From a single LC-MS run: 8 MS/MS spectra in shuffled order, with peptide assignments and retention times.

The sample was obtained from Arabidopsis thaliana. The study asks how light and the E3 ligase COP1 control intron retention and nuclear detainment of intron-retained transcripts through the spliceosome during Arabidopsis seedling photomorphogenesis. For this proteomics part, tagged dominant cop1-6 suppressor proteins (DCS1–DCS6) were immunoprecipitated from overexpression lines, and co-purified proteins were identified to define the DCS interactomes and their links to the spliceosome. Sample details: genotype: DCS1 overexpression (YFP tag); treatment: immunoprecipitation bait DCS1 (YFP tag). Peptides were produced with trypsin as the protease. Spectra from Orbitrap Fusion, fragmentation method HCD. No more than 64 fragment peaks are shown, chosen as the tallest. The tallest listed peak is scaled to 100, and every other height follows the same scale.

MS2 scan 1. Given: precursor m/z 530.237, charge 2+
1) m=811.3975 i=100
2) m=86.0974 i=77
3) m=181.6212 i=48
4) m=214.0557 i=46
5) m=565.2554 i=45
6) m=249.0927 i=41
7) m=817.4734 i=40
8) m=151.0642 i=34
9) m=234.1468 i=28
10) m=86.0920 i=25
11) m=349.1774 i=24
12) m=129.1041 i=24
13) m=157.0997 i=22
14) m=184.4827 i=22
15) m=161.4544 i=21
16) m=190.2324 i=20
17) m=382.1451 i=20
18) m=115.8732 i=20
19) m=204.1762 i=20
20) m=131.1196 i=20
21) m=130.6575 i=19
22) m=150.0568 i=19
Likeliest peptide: TM[+15.9949]FVSEDSK
Match probability: 99%
Marked peaks:
811.3975,y7
565.2554,y5
249.0927,b2
234.1468,y2
349.1774,y3
129.1041,y1-H2O
tR = 23.4 min

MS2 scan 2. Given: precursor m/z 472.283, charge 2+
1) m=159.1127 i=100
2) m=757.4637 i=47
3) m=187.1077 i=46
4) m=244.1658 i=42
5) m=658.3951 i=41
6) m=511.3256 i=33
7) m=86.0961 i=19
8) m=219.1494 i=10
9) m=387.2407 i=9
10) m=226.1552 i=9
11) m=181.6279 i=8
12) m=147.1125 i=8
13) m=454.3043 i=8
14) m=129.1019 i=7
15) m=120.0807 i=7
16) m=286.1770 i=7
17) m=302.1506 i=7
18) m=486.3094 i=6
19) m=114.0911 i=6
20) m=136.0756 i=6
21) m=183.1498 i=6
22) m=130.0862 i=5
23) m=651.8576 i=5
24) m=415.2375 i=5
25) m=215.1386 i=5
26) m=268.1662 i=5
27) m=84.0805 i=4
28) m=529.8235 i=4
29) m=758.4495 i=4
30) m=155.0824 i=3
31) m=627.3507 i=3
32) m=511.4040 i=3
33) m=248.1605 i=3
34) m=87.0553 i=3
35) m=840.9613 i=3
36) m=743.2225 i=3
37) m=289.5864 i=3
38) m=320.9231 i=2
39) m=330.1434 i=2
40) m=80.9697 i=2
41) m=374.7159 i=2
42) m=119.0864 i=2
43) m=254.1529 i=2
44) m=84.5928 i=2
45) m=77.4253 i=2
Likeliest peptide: SVVFGPLPK
Match probability: 99%
Marked peaks:
159.1127,a2
757.4637,y7
187.1077,b2
244.1658,y2
658.3951,y6
511.3256,y5
86.0961,imm L/I
226.1552,y2-H2O
147.1125,y1
454.3043,y4
129.1019,y1-H2O
120.0807,imm F
286.1770,b3
302.1506,FGP internal
130.0862,y1-NH3
415.2375,b4-H2O
268.1662,b3-H2O
84.0805,imm K-NH3
155.0824,GP internal
tR = 67.6 min

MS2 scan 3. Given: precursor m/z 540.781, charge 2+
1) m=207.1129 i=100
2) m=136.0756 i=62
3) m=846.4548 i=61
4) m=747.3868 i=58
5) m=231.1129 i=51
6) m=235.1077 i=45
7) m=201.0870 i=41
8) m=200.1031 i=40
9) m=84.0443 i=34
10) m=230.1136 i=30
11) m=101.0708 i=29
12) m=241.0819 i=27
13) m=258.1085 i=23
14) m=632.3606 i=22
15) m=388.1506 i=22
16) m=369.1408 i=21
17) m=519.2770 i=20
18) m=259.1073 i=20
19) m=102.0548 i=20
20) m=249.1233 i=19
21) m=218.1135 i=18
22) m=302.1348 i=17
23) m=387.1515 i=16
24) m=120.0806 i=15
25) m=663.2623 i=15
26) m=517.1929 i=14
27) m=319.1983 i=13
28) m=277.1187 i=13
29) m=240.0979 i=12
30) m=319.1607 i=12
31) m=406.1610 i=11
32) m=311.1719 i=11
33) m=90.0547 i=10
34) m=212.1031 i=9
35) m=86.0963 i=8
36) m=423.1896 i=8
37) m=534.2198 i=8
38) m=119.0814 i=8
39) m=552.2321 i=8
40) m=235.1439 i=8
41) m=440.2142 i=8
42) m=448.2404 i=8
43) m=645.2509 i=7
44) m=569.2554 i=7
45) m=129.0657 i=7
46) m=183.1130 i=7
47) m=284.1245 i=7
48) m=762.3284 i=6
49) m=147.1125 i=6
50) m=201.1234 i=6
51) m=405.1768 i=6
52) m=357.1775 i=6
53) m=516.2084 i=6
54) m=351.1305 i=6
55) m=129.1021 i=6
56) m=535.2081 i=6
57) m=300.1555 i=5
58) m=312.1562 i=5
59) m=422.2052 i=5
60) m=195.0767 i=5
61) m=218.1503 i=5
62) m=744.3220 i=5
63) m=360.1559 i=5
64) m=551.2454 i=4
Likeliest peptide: AYVDIAETAK
Match probability: 99%
Marked peaks:
207.1129,a2
136.0756,imm Y
846.4548,y8
747.3868,y7
235.1077,b2
84.0443,imm E-H2O
632.3606,y6
519.2770,y5
102.0548,imm E
302.1348,AET internal
319.1983,y3
86.0963,imm L/I
448.2404,y4
284.1245,AET-H2O internal
147.1125,y1
201.1234,y2-NH3
129.1021,y1-H2O
300.1555,DIA internal
218.1503,y2
tR = 46.3 min

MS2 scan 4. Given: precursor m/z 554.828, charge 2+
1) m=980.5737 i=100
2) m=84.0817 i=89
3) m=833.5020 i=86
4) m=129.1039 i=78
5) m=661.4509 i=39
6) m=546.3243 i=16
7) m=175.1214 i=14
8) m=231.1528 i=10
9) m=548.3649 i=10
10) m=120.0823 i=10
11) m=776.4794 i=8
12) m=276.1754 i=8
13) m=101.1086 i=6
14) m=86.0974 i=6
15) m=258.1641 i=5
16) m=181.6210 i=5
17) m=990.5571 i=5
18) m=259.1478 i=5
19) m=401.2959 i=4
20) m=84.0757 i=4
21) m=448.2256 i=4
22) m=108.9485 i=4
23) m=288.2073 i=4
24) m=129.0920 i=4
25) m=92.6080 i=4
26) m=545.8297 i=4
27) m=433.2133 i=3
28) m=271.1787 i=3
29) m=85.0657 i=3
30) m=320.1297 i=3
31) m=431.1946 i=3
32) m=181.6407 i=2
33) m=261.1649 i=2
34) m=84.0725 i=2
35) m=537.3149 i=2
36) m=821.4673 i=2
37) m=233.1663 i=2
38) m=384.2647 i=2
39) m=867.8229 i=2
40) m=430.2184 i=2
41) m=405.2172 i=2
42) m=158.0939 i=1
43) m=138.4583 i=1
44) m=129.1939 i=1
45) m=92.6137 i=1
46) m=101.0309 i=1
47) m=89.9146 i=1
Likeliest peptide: KFGDLFLLR
Match probability: 99%
Marked peaks:
980.5737,y8
84.0817,imm K-NH3
833.5020,y7
661.4509,y5
546.3243,parent-NH3^2
175.1214,y1
548.3649,y4
120.0823,imm F
776.4794,y6
276.1754,b2
101.1086,a1
86.0974,imm L/I
258.1641,b2-H2O
259.1478,b2-NH3
401.2959,y3
448.2256,b4
288.2073,y2
545.8297,parent-H2O^2
433.2133,FGDL internal
271.1787,y2-NH3
320.1297,FGD internal
261.1649,LF internal
821.4673,b7
384.2647,y3-NH3
430.2184,b4-H2O
158.0939,y1-NH3
tR = 92.7 min

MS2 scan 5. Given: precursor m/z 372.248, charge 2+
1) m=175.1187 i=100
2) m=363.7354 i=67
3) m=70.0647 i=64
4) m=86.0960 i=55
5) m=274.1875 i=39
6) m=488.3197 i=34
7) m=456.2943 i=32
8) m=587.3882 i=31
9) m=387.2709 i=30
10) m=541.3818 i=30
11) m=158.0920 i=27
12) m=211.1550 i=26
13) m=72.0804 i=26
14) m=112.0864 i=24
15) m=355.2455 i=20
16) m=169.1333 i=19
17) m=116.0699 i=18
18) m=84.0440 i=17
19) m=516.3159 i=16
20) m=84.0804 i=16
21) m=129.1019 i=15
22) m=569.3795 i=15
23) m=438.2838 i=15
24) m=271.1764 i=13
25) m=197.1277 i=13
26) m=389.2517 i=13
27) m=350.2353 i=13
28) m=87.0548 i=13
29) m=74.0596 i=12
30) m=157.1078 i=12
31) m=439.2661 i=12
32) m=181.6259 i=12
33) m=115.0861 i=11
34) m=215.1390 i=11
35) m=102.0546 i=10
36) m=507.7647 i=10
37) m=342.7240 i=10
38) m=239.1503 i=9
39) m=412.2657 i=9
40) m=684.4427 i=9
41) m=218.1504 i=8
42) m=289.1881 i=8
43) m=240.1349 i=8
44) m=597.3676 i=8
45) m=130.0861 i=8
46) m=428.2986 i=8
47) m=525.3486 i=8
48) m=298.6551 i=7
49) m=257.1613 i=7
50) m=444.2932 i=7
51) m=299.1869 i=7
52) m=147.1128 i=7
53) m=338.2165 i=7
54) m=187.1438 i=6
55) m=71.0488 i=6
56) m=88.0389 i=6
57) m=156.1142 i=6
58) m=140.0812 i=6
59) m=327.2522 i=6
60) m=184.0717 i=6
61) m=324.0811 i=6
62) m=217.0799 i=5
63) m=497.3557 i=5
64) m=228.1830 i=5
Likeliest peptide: RVVGKGK
Match probability: 95%
Marked peaks:
363.7354,parent-NH3^2
488.3197,y5
587.3882,y6
72.0804,imm V
112.0864,imm R-NH3
355.2455,b3
84.0804,imm K-NH3
129.1019,y1-H2O
389.2517,y4
239.1503,b2-NH3
412.2657,b4
130.0861,y1-NH3
147.1128,y1
338.2165,b3-NH3
327.2522,a3
228.1830,a2
tR = 16.6 min

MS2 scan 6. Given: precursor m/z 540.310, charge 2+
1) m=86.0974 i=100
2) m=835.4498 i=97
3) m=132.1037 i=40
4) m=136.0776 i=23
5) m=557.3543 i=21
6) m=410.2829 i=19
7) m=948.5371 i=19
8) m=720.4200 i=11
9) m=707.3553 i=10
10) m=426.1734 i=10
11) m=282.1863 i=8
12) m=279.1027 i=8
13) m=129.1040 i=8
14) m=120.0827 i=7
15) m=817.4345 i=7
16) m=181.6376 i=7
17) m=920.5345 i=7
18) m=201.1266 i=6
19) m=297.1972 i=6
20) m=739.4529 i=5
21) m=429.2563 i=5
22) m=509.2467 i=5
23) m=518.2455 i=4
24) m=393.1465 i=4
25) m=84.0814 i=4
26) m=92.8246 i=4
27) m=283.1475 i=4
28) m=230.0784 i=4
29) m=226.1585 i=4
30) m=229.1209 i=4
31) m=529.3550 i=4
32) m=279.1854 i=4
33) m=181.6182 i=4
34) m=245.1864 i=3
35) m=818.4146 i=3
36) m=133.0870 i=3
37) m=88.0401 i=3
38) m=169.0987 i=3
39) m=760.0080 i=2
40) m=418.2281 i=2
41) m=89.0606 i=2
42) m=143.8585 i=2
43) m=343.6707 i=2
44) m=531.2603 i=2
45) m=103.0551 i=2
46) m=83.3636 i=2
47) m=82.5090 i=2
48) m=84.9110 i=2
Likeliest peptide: KPAIFYDIL
Match probability: 99%
Marked peaks:
86.0974,imm L/I
835.4498,b7
132.1037,y1
136.0776,imm Y
557.3543,b5
410.2829,b4
948.5371,b8
720.4200,b6
707.3553,PAIFYD internal
426.1734,FYD internal
282.1863,PAI internal
279.1027,YD internal
120.0827,imm F
817.4345,b7-H2O
920.5345,a8
201.1266,DI-CO internal
297.1972,b3
429.2563,PAIF internal
84.0814,imm K-NH3
226.1585,b2
229.1209,DI internal
529.3550,a5
279.1854,b3-H2O
818.4146,b7-NH3
88.0401,imm D
169.0987,PA internal
418.2281,b7^2
tR = 99.8 min

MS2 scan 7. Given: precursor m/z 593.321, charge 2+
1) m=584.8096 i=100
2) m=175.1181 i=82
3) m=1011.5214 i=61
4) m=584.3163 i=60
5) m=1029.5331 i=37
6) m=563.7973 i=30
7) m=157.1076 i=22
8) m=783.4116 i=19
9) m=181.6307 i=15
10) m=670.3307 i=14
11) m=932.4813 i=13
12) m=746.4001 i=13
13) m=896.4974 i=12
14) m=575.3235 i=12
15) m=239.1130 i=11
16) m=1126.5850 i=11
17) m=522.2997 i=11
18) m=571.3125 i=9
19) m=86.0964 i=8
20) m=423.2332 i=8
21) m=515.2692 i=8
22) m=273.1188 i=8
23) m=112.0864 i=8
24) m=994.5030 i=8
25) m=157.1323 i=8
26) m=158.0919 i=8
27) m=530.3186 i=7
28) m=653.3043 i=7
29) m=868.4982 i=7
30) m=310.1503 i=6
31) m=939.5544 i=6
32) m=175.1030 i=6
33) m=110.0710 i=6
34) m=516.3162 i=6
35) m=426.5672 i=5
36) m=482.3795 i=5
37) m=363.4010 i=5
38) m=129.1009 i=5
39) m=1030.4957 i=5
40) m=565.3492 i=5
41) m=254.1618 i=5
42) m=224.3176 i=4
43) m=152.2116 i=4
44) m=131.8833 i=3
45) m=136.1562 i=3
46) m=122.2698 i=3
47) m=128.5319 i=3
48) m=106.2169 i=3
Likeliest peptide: RPWTELIDR
Match probability: 99%
Marked peaks:
584.8096,parent-NH3^2
175.1181,y1
1011.5214,b8
584.3163,parent-H2O^2
1029.5331,y8
157.1076,y1-H2O
783.4116,b6
670.3307,b5
932.4813,y7
746.4001,y6
896.4974,b7
86.0964,imm L/I
515.2692,y8^2
273.1188,y2-NH3
112.0864,imm R-NH3
994.5030,b8-NH3
158.0919,y1-NH3
653.3043,b5-NH3
868.4982,a7
516.3162,y4
254.1618,b2
tR = 61.3 min

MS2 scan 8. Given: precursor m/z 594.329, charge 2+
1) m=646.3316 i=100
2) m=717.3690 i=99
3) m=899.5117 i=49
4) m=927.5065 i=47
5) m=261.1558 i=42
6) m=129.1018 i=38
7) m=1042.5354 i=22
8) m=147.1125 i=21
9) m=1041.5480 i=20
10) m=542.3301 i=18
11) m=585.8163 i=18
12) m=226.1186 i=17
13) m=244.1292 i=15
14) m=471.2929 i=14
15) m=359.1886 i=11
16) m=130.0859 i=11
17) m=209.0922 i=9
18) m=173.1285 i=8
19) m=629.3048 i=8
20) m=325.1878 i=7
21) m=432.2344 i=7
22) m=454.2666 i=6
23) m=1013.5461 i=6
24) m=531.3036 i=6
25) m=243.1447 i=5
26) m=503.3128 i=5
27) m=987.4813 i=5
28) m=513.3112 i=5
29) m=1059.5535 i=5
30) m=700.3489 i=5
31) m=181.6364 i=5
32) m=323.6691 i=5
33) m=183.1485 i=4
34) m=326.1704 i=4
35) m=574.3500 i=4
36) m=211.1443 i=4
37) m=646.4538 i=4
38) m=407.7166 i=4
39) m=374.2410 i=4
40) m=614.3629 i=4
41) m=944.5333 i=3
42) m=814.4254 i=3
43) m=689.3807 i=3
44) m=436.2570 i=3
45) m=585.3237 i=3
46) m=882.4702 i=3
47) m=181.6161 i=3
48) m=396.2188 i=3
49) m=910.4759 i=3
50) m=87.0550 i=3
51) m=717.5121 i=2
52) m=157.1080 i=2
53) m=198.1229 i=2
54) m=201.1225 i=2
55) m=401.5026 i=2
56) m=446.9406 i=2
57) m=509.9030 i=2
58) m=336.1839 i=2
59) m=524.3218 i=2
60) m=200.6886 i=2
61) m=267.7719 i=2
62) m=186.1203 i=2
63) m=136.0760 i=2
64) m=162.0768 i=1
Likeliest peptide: RFQVDAPLNK
Match probability: 99%
Marked peaks:
646.3316,b5
717.3690,b6
899.5117,a8
927.5065,b8
261.1558,y2
129.1018,y1-H2O
147.1125,y1
1041.5480,b9
542.3301,y5
585.8163,parent-NH3^2
244.1292,y2-NH3
471.2929,y4
359.1886,b6^2
130.0859,y1-NH3
629.3048,b5-NH3
325.1878,PLN internal
432.2344,b3
454.2666,y4-NH3
1013.5461,y9-H2O
531.3036,b4
243.1447,y2-H2O
503.3128,a4
700.3489,b6-NH3
323.6691,b5^2
183.1485,PL-CO internal
211.1443,PL internal
407.7166,b7^2
374.2410,y3
814.4254,b7
585.3237,parent-H2O^2
910.4759,b8-NH3
87.0550,imm N
tR = 42.5 min